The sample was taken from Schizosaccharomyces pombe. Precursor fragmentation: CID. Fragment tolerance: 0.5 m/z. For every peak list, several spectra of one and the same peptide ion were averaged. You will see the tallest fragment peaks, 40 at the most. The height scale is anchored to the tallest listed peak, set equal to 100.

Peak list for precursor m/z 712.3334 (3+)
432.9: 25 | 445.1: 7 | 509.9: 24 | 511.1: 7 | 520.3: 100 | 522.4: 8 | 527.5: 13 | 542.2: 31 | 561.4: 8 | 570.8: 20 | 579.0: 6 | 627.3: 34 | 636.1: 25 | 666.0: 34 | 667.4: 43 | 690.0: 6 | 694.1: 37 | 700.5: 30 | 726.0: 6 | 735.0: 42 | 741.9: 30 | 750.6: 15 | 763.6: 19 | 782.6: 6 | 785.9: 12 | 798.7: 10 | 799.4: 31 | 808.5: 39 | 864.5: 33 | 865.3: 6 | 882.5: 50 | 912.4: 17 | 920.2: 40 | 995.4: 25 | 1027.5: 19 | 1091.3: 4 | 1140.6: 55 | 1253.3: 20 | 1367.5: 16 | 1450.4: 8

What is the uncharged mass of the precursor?
The m/z less the proton mass (1.00728), all multiplied by 3, is 2133.978 Da.

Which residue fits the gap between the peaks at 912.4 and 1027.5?
The residue matching the gap of 115.1 is aspartate (D), residue mass 115.0.

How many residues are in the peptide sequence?
17 residues.

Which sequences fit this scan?
YDDEIFEDLINTFPEFK (confidence 0.99)

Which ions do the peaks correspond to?
520.3 -> y4, 570.8 -> b9++, 627.3 -> b10++, 636.1 -> b5, 667.4 -> y5, 726.0 -> b12-H2O++, 735.0 -> b12++, 750.6 -> y12++, 799.4 -> b13-H2O++, 808.5 -> b13++, 882.5 -> y7, 912.4 -> b7, 995.4 -> y8 or b16++, 1027.5 -> b8, 1140.6 -> b9, 1367.5 -> b11

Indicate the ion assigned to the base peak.
At m/z 520.3 the ion is y4, which denotes the last 4 residues (PEFK), charge 1+.

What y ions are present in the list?
y4, y5, y7 and y12.

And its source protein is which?
Protein PBDC1 homolog (SPBC3E7.07c, O59727), residues 49 to 65.

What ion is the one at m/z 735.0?
The annotation at m/z 735.0 is b12++, which stands for the first 12 residues (YDDEIFEDLINT), charge 2+.